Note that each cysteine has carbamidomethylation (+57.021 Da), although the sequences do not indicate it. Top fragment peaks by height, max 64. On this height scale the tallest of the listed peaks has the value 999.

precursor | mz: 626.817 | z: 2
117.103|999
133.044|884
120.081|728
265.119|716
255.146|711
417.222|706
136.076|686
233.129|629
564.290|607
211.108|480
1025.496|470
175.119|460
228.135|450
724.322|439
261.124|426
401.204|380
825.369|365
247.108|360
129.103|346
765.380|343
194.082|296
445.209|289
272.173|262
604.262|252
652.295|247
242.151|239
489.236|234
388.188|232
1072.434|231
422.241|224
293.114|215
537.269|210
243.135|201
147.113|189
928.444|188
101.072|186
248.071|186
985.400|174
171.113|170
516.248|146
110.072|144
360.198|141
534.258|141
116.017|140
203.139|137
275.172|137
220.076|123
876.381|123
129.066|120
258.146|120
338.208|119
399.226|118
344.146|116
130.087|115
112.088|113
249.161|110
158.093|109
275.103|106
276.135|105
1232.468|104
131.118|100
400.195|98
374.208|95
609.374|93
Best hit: VQPYLDDFQK - near certain, 99%
Modified residues: none | Elemental formula: C58H85N13O18 | Monoisotopic mass: 1251.6136 Da | Explained intensity: 32% | Bond coverage: 8 of 9 | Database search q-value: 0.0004 | Protein's organism: Equus caballus | Neutral mass: 1251.619 Da | Residues the ladder does not order: V1-Q2
Fragment ions: 101.072 = Imm-Q | 120.081 = Imm-F | 129.103 = y1-H2O | 130.087 = y1-NH3 | 136.076 = Imm-Y | 147.113 = y1 | 211.108 = b2-NH3 | 228.135 = b2 | 258.146 = y2-NH3 | 275.172 = y2 | 344.146 = internal LDD | 374.208 = internal PYL | 422.241 = y3 | 489.236 = internal PYLD | 537.269 = y4 | 604.262 = internal PYLDD | 652.295 = y5 | 765.380 = y6 | 928.444 = y7 | 1025.496 = y8

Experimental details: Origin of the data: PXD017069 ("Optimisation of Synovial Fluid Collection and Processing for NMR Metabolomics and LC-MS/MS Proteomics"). Species sampled: Equus caballus. Digestion: trypsin. Instrument = Q Exactive.